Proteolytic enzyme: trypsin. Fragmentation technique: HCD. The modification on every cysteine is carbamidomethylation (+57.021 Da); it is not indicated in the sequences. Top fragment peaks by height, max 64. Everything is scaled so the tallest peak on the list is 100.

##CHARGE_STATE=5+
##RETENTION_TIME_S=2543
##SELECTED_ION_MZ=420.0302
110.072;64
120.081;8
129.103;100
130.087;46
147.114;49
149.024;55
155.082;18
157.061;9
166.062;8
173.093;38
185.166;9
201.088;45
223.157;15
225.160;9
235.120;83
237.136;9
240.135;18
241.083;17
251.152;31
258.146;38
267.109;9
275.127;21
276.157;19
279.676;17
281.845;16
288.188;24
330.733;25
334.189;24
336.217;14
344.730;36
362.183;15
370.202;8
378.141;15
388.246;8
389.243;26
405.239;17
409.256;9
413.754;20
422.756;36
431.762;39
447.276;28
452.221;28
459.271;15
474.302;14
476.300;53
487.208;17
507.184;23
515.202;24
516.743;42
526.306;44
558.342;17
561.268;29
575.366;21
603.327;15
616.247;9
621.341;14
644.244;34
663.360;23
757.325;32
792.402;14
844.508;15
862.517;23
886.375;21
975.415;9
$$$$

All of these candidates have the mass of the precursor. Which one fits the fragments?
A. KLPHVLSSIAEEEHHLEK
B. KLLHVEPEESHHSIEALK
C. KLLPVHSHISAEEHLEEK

Candidate A: KLPHVLSSIAEEEHHLEK. b and y ions matched to peaks: 14 for A, 2 for B and 4 for C.

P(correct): 0.99
Annotation:
- y1, 147.114
- y2, 276.157
- y3, 389.243
- y4, 526.306
- y5, 663.360
- y6, 792.402
- y9^2+, 561.268
- b4, 476.300
- b5, 575.366
- b5^2+, 288.188
- b6^2+, 344.730
- b7^2+, 388.246
- b8, 862.517
- b8^2+, 431.762
- y1-H2O, 129.103
- y1-NH3, 130.087
- y2-H2O, 258.146
- y7-H2O^2+, 452.221
- y8-H2O^2+, 516.743
- b2-NH3, 225.160
- b4-NH3, 459.271
- b5-NH3, 558.342
- b5-NH3^2+, 279.676
- b6-NH3^2+, 336.217
- b8-H2O, 844.508
- b8-H2O^2+, 422.756
- int AE-CO, 173.093
- int AE, 201.088
- int HL-CO, 223.157
- int PH, 235.120
- int HV, 237.136
- int HL, 251.152
- int EH, 267.109
- int HH, 275.127
- int PHV, 334.189
- int LPHV, 447.276
- int PHVLSS, 621.341
- immonium H, 110.072